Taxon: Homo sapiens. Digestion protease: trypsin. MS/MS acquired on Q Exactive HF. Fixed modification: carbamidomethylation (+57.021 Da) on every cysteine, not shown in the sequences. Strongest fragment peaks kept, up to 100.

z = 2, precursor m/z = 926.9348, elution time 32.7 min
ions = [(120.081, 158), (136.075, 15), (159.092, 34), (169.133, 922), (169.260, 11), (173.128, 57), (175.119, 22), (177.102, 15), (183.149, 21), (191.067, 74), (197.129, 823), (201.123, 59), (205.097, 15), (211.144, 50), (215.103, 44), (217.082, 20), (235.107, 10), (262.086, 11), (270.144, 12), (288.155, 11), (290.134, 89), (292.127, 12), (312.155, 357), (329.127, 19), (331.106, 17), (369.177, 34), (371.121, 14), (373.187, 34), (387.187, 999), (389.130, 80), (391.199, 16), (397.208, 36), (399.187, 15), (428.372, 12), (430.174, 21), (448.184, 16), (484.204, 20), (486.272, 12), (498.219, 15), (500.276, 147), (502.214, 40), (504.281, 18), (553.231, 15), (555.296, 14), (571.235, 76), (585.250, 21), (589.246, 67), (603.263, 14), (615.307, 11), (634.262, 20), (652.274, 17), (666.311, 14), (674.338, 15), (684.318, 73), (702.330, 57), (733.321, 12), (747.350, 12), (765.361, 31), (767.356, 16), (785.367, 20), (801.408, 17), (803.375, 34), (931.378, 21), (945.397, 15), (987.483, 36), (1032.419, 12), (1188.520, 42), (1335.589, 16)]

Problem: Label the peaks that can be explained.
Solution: y2 +DG 191.07 | y3 +V 290.13 | y4 +P 387.19 | y5 +I 500.28 | b2 +SL 201.12 | b3 +S 288.16 | b6 +EGD 589.25 | b7 +I 702.33 | b8 +T 803.38 | y4-H2O 369.18 | b3-H2O 270.14 | b4-H2O 399.19 | b6-H2O 571.24 | b7-H2O 684.32 | b8-H2O 785.37 | b9-H2O 945.40 | b12-H2O 1188.52 | b13-H2O 1335.59 | a2 173.13 | a7 674.34 | int PV-CO 169.13 | int GF-CO 177.10 | int IP-CO 183.15 | int PV 197.13 | int GF 205.10 | int IP 211.14 | int VD 215.10 | int SE 217.08 | int TC 262.09 | int PVD 312.16 | int SEGD 389.13 | int SVGF 391.20 | int TCSV 448.18 | immonium F 120.08

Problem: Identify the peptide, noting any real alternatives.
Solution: SLSEGDITCSVGFIPVDG (99%)

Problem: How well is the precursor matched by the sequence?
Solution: By calculation the m/z is 926.9353, which means an error of -0.5 ppm.

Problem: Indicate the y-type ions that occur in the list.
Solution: y2, y3, y4 and y5.

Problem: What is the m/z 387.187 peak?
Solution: m/z 387.187 is identified as y4, representing the last 4 residues (PVDG), charge 1+.